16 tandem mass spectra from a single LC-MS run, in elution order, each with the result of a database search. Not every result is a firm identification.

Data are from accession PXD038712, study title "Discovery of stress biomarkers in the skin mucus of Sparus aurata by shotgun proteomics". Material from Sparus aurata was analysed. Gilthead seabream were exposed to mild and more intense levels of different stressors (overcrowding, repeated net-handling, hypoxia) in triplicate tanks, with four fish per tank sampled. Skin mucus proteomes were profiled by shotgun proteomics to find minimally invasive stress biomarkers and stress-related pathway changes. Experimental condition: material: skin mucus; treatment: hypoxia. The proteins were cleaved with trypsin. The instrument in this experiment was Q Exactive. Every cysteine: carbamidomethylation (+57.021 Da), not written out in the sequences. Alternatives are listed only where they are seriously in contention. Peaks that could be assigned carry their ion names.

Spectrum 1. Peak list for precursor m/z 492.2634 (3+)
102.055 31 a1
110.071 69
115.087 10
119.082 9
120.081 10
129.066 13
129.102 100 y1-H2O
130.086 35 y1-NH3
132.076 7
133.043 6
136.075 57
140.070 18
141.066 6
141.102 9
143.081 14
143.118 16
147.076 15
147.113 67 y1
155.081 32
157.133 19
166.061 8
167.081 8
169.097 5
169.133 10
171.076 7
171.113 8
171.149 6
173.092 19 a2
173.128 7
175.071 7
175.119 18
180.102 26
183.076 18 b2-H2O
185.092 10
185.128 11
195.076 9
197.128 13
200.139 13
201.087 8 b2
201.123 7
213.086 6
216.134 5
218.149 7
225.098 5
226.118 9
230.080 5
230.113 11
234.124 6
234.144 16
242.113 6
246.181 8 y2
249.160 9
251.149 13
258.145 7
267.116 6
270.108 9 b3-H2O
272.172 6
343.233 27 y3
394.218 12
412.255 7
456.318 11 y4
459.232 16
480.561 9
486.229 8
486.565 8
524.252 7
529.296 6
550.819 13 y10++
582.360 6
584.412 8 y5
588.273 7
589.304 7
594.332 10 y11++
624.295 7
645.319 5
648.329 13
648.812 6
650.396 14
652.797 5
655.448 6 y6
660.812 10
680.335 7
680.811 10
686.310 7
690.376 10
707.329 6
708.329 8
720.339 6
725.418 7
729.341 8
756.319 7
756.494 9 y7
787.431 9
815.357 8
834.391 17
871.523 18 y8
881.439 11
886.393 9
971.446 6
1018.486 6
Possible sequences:
* EASSTQDTAKLPVK - 0.99
Modifications: none | Elemental formula: C62H107N17O24 | Error: +0.6 ppm | Explained intensity: 31% | Precursor neutral mass: 1473.768 Da | Residues whose order the peaks leave open: E1-A2, T5-Q6

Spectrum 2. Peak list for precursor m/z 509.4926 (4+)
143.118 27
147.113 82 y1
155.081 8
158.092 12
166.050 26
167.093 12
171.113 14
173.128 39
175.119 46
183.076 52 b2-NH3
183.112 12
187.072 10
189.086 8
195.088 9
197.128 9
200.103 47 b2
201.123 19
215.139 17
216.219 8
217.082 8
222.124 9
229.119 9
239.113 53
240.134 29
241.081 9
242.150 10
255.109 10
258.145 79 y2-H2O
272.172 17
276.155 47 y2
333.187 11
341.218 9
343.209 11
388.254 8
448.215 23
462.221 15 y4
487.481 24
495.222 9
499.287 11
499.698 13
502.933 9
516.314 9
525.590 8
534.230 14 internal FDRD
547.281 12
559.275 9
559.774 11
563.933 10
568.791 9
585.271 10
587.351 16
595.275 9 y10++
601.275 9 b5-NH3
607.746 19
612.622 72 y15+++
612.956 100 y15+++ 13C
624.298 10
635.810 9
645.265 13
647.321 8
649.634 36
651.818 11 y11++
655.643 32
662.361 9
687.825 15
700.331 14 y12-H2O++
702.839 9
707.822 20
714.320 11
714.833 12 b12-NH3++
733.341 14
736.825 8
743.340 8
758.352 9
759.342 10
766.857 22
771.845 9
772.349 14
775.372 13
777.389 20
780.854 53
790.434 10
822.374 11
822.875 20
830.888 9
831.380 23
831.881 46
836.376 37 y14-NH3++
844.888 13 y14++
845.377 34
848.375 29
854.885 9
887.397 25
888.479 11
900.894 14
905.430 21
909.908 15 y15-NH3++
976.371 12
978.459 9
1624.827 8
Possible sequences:
* AQFDRDLQARDEQGEEK - 0.90
Modifications: none | Elemental formula: C83H131N27O33 | Error: +0.5 ppm | Explained intensity: 32% | Precursor neutral mass: 2033.941 Da | Residues whose order the peaks leave open: A1-Q2, D4-D6, Q8-Q13, G14-E15

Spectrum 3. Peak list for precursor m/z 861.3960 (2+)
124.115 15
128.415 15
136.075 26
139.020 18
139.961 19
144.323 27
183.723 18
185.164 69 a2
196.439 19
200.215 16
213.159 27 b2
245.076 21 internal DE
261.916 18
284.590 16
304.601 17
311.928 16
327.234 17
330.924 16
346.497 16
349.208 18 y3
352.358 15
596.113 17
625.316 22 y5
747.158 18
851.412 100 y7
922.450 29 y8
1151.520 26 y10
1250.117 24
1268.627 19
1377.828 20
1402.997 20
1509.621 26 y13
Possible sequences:
* VLDENDNAPEFETTK - 0.90
Modifications: none | Elemental formula: C73H112N18O30 | Error: -1.0 ppm | Explained intensity: 44% | Precursor neutral mass: 1720.777 Da | Residues whose order the peaks leave open: V1-L2, D3-N5, D6-N7, P9-E10, F11-E12, T13-K15

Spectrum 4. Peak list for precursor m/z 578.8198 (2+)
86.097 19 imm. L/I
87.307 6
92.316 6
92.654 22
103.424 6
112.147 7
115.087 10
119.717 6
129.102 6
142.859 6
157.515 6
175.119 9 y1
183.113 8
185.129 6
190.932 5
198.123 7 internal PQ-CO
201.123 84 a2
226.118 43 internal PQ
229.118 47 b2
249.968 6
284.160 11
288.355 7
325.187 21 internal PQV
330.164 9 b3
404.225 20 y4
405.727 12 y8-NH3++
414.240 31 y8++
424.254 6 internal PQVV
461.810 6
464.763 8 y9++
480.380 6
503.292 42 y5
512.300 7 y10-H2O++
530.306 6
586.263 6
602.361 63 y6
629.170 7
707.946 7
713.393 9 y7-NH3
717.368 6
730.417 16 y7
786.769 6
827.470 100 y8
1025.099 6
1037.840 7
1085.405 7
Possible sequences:
* DLTPQVVSAAR - 0.99
Modifications: none | Elemental formula: C49H85N15O17 | Error: +0.2 ppm | Explained intensity: 74% | Precursor neutral mass: 1155.625 Da | Residues whose order the peaks leave open: D1-L2, S8-A10

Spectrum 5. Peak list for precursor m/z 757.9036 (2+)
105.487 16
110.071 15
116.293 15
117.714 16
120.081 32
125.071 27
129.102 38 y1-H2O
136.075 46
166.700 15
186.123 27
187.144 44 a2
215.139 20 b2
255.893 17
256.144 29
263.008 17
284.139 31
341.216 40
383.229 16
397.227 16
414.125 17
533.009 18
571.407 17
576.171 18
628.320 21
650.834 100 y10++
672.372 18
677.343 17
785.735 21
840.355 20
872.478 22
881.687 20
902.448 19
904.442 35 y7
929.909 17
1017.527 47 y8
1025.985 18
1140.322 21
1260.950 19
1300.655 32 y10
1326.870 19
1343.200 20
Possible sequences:
* TIPWLENRTQEK - 0.90
Modifications: none | Elemental formula: C67H107N19O21 | Error: +2.5 ppm | Explained intensity: 30% | Precursor neutral mass: 1513.793 Da | Residues whose order the peaks leave open: T1-I2, P3-W4, E6-K12

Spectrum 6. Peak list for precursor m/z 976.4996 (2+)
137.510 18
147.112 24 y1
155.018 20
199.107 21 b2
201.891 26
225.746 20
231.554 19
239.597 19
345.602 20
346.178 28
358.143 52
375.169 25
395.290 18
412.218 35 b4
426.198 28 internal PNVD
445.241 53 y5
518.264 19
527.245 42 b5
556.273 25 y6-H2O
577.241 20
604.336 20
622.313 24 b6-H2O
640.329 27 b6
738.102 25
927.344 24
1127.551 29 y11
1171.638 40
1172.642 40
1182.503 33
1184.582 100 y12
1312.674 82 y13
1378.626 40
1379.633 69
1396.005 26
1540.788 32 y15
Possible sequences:
* TPNVDIKGPEVDIEGPSGK - 0.90
Modifications: none | Elemental formula: C84H138N22O31 | Error: -2.7 ppm | Explained intensity: 46% | Precursor neutral mass: 1950.985 Da | Residues whose order the peaks leave open: T1-P2, N3-V4, P9-E14, G15-G18

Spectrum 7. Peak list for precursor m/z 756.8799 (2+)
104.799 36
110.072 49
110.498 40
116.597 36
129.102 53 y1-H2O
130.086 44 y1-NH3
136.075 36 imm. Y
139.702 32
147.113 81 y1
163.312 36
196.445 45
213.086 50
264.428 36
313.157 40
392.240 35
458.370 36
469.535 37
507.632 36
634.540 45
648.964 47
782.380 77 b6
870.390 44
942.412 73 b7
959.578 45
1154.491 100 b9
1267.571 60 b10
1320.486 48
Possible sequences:
* ERFSYVCPDLVK - 0.90
Modifications: only the fixed ones | Elemental formula: C68H105N17O20S | Error: +0.7 ppm | Explained intensity: 40% | Precursor neutral mass: 1511.745 Da | Residues whose order the peaks leave open: E1-V6, P8-D9

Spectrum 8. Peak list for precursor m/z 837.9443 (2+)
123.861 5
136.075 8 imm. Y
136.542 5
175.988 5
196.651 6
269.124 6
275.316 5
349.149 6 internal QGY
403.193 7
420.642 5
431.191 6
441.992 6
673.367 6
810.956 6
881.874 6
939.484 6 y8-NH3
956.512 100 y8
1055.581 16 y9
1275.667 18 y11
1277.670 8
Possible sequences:
* IGTQGYVPTQQDVLR - 0.60
* other - 0.40
Precursor neutral mass: 1673.874 Da

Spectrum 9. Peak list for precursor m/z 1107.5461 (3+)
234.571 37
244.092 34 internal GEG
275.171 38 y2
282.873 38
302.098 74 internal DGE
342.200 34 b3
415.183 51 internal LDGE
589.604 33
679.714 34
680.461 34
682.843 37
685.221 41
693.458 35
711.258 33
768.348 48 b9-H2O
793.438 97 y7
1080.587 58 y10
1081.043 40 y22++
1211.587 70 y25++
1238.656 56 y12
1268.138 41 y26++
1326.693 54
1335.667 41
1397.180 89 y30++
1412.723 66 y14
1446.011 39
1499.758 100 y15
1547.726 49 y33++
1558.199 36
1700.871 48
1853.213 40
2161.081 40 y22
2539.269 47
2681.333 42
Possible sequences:
* LLDGEGGGSISSSSLSSSSLSSSSASTVTSTTKQK - 0.90
Modifications: none | Elemental formula: C133H230N38O60 | Error: +1.5 ppm | Explained intensity: 60% | Precursor neutral mass: 3319.616 Da | Residues whose order the peaks leave open: G4-E5, G6-S9, S14-L20, S24-A25, S26-V28, T29-K33, Q34-K35

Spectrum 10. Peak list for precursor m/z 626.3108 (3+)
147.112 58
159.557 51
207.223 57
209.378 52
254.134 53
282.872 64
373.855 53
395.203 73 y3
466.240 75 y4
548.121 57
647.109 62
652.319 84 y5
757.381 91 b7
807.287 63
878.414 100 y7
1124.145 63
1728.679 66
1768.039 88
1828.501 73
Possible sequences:
* GETARLEIEPEWAYGR - 0.90
Modifications: none | Elemental formula: C83H125N23O27 | Error: -0.5 ppm | Explained intensity: 33% | Precursor neutral mass: 1875.911 Da | Residues whose order the peaks leave open: G1-E7, I8-E9, P10-E11, Y14-R16

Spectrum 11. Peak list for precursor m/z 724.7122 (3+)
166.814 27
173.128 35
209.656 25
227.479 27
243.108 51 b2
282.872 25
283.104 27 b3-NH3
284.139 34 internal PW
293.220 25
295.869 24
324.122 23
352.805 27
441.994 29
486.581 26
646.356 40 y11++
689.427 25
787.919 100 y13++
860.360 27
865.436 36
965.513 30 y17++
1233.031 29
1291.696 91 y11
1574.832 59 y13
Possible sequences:
* NQGANIPWPASNRYETLLK - 0.60
* other - 0.40
Precursor neutral mass: 2171.115 Da

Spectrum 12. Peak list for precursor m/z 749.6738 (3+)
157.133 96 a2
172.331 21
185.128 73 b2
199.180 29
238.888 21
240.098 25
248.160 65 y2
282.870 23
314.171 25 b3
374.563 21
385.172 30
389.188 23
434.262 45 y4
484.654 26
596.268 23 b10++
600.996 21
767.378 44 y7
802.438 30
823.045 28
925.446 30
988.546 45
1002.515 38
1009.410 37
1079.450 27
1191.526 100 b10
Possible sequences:
* LAEQAERYDDM(+15.99)AAAMMSVTK - 0.50
* LAEQAERYDDMAAAM(+15.99)MSVTK - 0.25
* LAEQAERYDDMAAAMM(+15.99)SVTK - 0.15
The peaks do not settle the modification site.
Precursor neutral mass: 2246.000 Da

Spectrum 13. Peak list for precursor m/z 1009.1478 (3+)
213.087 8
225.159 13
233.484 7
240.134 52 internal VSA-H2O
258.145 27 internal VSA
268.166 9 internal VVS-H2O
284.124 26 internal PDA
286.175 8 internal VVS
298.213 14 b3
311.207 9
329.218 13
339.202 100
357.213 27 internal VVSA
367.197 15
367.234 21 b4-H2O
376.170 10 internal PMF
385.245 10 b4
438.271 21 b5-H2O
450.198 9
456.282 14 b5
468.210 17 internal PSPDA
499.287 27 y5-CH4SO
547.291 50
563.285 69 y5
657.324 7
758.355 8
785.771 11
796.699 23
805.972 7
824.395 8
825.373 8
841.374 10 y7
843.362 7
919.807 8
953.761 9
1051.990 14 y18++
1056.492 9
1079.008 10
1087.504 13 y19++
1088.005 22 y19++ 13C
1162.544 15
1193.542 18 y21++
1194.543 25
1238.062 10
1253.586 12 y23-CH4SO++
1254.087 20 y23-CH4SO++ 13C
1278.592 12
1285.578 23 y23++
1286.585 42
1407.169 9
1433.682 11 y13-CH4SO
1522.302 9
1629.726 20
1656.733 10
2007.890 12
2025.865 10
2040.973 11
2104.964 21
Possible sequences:
* VVVSAPSPDAPMFVMGVNEEKYDPATM(+15.99)K - 0.45
* VVVSAPSPDAPMFVM(+15.99)GVNEEKYDPATMK - 0.30
* VVVSAPSPDAPM(+15.99)FVMGVNEEKYDPATMK - 0.15
The peaks do not settle the modification site.
Precursor neutral mass: 3024.422 Da

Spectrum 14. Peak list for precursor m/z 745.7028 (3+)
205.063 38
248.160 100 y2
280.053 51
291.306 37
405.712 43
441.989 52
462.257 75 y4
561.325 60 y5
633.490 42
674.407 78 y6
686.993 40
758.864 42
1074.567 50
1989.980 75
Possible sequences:
* KIWCFGPDGTGPNMLVDVTK - 0.60
* other - 0.40
Precursor neutral mass: 2234.087 Da

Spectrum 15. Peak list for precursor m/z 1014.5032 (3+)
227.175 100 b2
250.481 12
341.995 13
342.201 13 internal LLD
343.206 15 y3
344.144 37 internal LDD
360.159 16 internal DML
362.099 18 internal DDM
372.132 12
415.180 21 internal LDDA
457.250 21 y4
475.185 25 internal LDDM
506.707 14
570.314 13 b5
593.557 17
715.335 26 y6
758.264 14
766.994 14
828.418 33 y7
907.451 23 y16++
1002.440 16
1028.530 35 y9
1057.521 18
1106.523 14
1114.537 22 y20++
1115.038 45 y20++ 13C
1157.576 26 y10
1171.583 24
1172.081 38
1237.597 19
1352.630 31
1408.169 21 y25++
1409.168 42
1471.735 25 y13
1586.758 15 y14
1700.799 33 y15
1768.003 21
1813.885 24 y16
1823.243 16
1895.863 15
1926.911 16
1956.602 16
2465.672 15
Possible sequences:
* LLLDDMLDDAILNDGEKESILEENPAR - 0.99
Modifications: none | Elemental formula: C129H213N33O49S | Error: -1.1 ppm | Explained intensity: 61% | Precursor neutral mass: 3040.488 Da | Residues whose order the peaks leave open: L3-D5, M6-L7, D8-I11, G15-K17, S19-I20, P25-R27

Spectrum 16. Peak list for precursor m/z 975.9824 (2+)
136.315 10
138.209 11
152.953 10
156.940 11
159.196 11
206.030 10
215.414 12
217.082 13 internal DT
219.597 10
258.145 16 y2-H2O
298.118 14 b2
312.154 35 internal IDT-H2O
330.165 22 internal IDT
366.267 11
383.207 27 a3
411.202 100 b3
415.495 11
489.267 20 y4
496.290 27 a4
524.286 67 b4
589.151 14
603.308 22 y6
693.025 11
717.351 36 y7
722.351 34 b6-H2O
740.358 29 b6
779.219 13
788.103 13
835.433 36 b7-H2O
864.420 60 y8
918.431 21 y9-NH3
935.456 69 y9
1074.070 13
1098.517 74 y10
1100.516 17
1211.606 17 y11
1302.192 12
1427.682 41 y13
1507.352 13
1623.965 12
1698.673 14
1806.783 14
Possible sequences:
* (-17.03)-QWLIDTLYAFNGGNVEK - 0.99
Modifications: cyclisation to pyroglutamate on the N-terminus | Elemental formula: C91H131N21O27 | Error: -1.1 ppm | Explained intensity: 75% | Precursor neutral mass: 1949.950 Da | Residues whose order the peaks leave open: Q1-W2, D5-T6, N14-K17